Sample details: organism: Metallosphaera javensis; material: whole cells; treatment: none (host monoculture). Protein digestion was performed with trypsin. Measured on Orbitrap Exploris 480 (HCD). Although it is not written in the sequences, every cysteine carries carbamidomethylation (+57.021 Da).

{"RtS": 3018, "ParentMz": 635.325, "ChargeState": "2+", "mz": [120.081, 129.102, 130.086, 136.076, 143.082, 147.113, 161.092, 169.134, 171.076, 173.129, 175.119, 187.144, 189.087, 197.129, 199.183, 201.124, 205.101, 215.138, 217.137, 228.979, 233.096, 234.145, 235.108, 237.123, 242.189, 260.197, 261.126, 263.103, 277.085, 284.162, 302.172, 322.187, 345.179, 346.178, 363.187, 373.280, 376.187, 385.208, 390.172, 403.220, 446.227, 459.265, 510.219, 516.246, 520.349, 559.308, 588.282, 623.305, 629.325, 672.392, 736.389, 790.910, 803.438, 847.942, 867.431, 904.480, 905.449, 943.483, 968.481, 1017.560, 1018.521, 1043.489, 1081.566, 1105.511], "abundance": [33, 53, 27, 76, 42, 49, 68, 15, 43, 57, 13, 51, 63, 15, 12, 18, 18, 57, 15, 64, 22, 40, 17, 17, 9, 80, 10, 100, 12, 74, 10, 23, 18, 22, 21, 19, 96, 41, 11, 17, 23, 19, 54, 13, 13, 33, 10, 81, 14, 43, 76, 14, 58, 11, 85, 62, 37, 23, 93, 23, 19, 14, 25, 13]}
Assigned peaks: 147.11 (y1+ +K), 234.15 (y2+ +S), 363.19 (y3+ +E), 510.22 (y4+ +M(+15.99)), 623.31 (y5+ +I), 736.39 (y6+ +I), 867.43 (y7+ +M), 968.48 (y8+ +T), 1081.57 (y9+ +L), 189.09 (b2+ +ST), 302.17 (b3+ +L), 403.22 (b4+ +T), 129.10 (y1-H2O+), 130.09 (y1-NH3+), 345.18 (y3-H2O+), 446.23 (y4-CH4SO+), 559.31 (y5-CH4SO+), 672.39 (y6-CH4SO+), 904.48 (y8-CH4SO+), 1017.56 (y9-CH4SO+), 171.08 (b2-H2O+), 284.16 (b3-H2O+), 385.21 (b4-H2O+), 516.25 (b5-H2O+), 629.33 (b6-H2O+), 161.09 (a2+), 187.14 (TL-CO internal), 197.13 (TL-H2O internal), 205.10 (TM-CO internal), 215.14 (TL internal), 233.10 (TM internal), 261.13 (IM(+15.99) internal), 277.09 (M(+15.99)E internal), 346.18 (LTM internal), 390.17 (IM(+15.99)E internal), 459.27 (LTMI internal)
ID: STLTMIIM(+15.99)ESK (prob. 99%)
Modified residues: oxidation on M8 | Elemental formula: C53H96N12O19S2 | Explained intensity: 60% | Measured neutral mass: 1268.635 Da | Order taken from the database: S1-T2